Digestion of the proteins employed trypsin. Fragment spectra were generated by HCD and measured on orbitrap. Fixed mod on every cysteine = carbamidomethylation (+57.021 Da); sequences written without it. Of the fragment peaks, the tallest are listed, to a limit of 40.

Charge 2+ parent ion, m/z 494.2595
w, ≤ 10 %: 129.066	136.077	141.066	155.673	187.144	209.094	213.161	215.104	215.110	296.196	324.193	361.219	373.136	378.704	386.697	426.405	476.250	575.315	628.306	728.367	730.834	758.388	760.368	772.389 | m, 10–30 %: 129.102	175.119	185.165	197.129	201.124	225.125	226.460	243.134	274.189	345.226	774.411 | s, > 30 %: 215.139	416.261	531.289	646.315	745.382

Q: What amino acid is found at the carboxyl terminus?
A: It is arginine (R).

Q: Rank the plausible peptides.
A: ELVDDAAVR, near certain

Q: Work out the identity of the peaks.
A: y6 646.315, y7 745.382, a2 215.139, y5 531.289, y4 416.261, b2 243.134, y1 175.119, int LV-CO 185.165, y3 345.226, y2 274.189, b2-H2O 225.125, int LV 213.161, y6-H2O 628.306, y7-NH3 728.367, int DDAA 373.136, b3-H2O 324.193, int VD 215.104

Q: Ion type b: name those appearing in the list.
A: b2.